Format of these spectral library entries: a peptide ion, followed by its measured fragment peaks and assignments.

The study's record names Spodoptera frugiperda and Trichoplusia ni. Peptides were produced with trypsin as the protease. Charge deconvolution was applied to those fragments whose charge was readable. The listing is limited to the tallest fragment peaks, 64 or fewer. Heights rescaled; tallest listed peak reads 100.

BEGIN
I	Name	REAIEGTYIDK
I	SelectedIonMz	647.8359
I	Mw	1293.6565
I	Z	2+
M/Z & int & label \\
110.072 & 20 &  \\
129.102 & 71 & y1-18 \\
130.086 & 50 & y1-17 \\
136.076 & 100 & Y immonium \\
147.113 & 82 & y1 \\
157.076 & 6 &  \\
157.133 & 8 & int AI-28 \\
168.077 & 9 &  \\
171.076 & 8 &  \\
173.092 & 6 &  \\
174.066 & 13 &  \\
175.119 & 13 &  \\
183.055 & 38 &  \\
183.113 & 6 &  \\
185.128 & 17 & int AI \\
187.071 & 8 & int EG \\
187.108 & 6 &  \\
199.180 & 10 &  \\
201.123 & 18 & int ID-28 \\
218.150 & 15 &  \\
221.128 & 7 &  \\
226.118 & 14 &  \\
229.119 & 19 & int ID \\
244.129 & 13 & y2-18 \\
245.113 & 7 & y2-17 \\
246.156 & 12 &  \\
258.144 & 6 &  \\
262.140 & 85 & y2 \\
267.115 & 12 &  \\
296.139 & 6 &  \\
319.197 & 43 &  \\
329.149 & 6 &  \\
329.191 & 7 & a3 \\
332.196 & 7 &  \\
348.166 & 14 &  \\
375.224 & 17 & y3 \\
394.218 & 7 &  \\
412.226 & 9 &  \\
419.270 & 12 &  \\
470.272 & 9 & b4 \\
598.212 & 7 &  \\
599.314 & 20 & b5 \\
629.371 & 10 &  \\
656.338 & 11 & b6 \\
696.361 & 6 & y6 \\
711.378 & 8 &  \\
713.363 & 9 &  \\
729.390 & 14 & a7 \\
739.372 & 39 & b7-18 \\
757.383 & 57 & b7 \\
839.335 & 9 &  \\
876.421 & 10 &  \\
892.452 & 49 & a8 \\
898.409 & 8 &  \\
920.446 & 80 & b8 \\
1005.536 & 53 & a9 \\
1033.532 & 23 & b9 \\
1066.428 & 11 &  \\
1076.576 & 6 &  \\
1148.558 & 41 & b10 \\
1151.543 & 6 &  \\
1166.573 & 7 &  \\
1195.574 & 11 &  \\
1277.642 & 10 &  \\
END
Estimated probability: 0.99

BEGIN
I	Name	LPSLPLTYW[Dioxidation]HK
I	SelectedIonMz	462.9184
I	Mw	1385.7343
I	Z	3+
M/Z & int & label \\
110.060 & 8 &  \\
110.072 & 29 & H immonium \\
120.081 & 65 &  \\
127.087 & 17 &  \\
129.102 & 25 & y1-18 \\
130.087 & 14 & y1-17 \\
136.076 & 28 & Y immonium \\
143.118 & 38 &  \\
147.113 & 24 & y1 \\
155.081 & 9 &  \\
156.077 & 9 &  \\
157.097 & 19 &  \\
157.134 & 27 &  \\
167.082 & 52 &  \\
169.133 & 11 &  \\
173.129 & 38 &  \\
175.119 & 48 &  \\
183.149 & 46 & a2 \\
184.108 & 15 &  \\
185.092 & 42 &  \\
185.128 & 22 &  \\
201.123 & 11 &  \\
209.092 & 8 &  \\
211.144 & 29 & b2 \\
212.103 & 58 &  \\
233.165 & 15 &  \\
261.160 & 12 &  \\
262.140 & 35 &  \\
266.149 & 46 &  \\
271.176 & 11 &  \\
280.166 & 37 & b3-18 \\
283.176 & 17 &  \\
284.172 & 22 & y2 \\
294.145 & 16 &  \\
298.174 & 30 & b3 \\
311.171 & 12 &  \\
378.170 & 11 &  \\
387.271 & 47 &  \\
395.228 & 18 & int PSLP \\
411.259 & 12 & b4 \\
417.248 & 8 &  \\
466.206 & 9 &  \\
485.215 & 16 & y3-17 \\
491.254 & 8 &  \\
492.255 & 14 &  \\
502.238 & 11 & y3 \\
502.300 & 41 &  \\
605.343 & 9 &  \\
615.382 & 88 &  \\
665.305 & 29 & y4 \\
714.449 & 19 &  \\
742.484 & 16 &  \\
748.343 & 10 & y5-18 \\
753.410 & 10 &  \\
766.351 & 56 & y5 \\
771.472 & 16 &  \\
811.503 & 8 &  \\
813.523 & 9 &  \\
830.383 & 11 & int PLTYW[Dioxidation]H \\
851.463 & 20 &  \\
879.433 & 21 & y6 \\
925.557 & 8 &  \\
958.479 & 37 & y7-18 \\
976.489 & 100 & y7 \\
END
Estimated probability: 0.90

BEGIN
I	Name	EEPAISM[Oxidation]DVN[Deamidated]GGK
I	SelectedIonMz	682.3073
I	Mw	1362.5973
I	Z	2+
M/Z & int & label \\
110.072 & 6 &  \\
120.081 & 4 &  \\
129.102 & 17 & y1-18 \\
130.086 & 9 & y1-17 \\
136.076 & 87 &  \\
141.102 & 30 &  \\
147.113 & 18 & y1 \\
157.134 & 4 &  \\
167.093 & 4 &  \\
169.097 & 55 &  \\
175.119 & 12 &  \\
177.102 & 11 &  \\
195.076 & 5 &  \\
195.089 & 5 &  \\
204.134 & 4 & y2 \\
205.097 & 20 &  \\
207.113 & 100 &  \\
213.087 & 6 &  \\
231.097 & 21 & a2 \\
234.145 & 15 &  \\
235.075 & 4 &  \\
235.108 & 27 &  \\
235.145 & 6 &  \\
239.114 & 19 &  \\
241.082 & 10 & b2-18 \\
258.145 & 8 &  \\
259.093 & 11 & b2 \\
261.155 & 23 & y3 \\
265.118 & 9 &  \\
276.154 & 10 &  \\
282.181 & 9 & int PAI \\
293.113 & 8 &  \\
334.140 & 14 &  \\
335.143 & 17 &  \\
338.134 & 19 & b3-18 \\
347.229 & 11 &  \\
352.198 & 8 &  \\
376.186 & 12 & y4 \\
409.172 & 8 & b4-18 \\
421.172 & 4 &  \\
439.218 & 13 &  \\
475.255 & 9 & y5 \\
552.303 & 8 &  \\
560.166 & 6 &  \\
590.275 & 7 & y6 \\
635.340 & 10 &  \\
673.324 & 5 &  \\
699.338 & 7 &  \\
737.313 & 5 & y7 \\
750.366 & 11 &  \\
760.346 & 30 & y8-64 \\
814.364 & 9 &  \\
824.345 & 33 & y8 \\
873.432 & 14 & y9-64 \\
936.430 & 8 &  \\
937.430 & 20 & y9 \\
944.467 & 8 & y10-64 \\
1000.427 & 8 &  \\
1008.469 & 23 & y10 \\
1041.522 & 16 & y11-64 \\
1047.461 & 5 &  \\
1065.472 & 7 &  \\
1105.515 & 26 & y11 \\
1123.561 & 14 &  \\
END
Estimated probability: 0.99

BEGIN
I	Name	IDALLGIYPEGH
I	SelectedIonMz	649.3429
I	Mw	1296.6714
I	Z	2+
M/Z & int & label \\
110.072 & 18 & H immonium \\
120.081 & 55 &  \\
129.102 & 22 &  \\
130.086 & 11 &  \\
133.043 & 8 &  \\
136.076 & 24 & Y immonium \\
147.113 & 17 &  \\
149.074 & 5 &  \\
152.071 & 9 &  \\
156.077 & 27 & y1 \\
157.134 & 14 & int AL-28 \\
161.092 & 7 &  \\
171.077 & 8 &  \\
173.128 & 9 &  \\
175.119 & 25 &  \\
177.102 & 20 &  \\
183.055 & 6 &  \\
183.113 & 14 &  \\
183.149 & 7 &  \\
185.129 & 9 & int AL \\
185.165 & 22 &  \\
187.071 & 10 & int DA \\
199.181 & 8 & int LL-28 \\
201.123 & 31 & a2 \\
205.098 & 7 &  \\
213.099 & 42 & y2 \\
213.160 & 14 &  \\
227.175 & 6 & int LL \\
229.118 & 77 & b2 \\
229.154 & 29 &  \\
258.127 & 12 &  \\
260.197 & 15 &  \\
261.121 & 9 & int YP \\
272.160 & 6 & a3 \\
284.124 & 9 & int PEG \\
284.196 & 6 & int LLG \\
288.119 & 12 &  \\
300.155 & 100 & b3 \\
342.142 & 9 & y3 \\
342.201 & 6 &  \\
368.217 & 8 &  \\
373.209 & 5 &  \\
385.245 & 11 & a4 \\
401.202 & 17 &  \\
413.240 & 14 & b4 \\
421.184 & 7 & y4-18 \\
439.194 & 99 & y4 \\
470.266 & 6 &  \\
552.278 & 8 &  \\
602.257 & 30 & y5 \\
651.348 & 5 &  \\
660.394 & 18 &  \\
771.473 & 6 &  \\
772.357 & 16 & y7 \\
774.481 & 12 &  \\
778.449 & 12 &  \\
885.443 & 6 & y8 \\
886.492 & 7 &  \\
907.494 & 5 &  \\
908.492 & 6 &  \\
936.515 & 7 &  \\
973.533 & 16 &  \\
1086.617 & 14 &  \\
1107.608 & 6 &  \\
END
Estimated probability: 0.99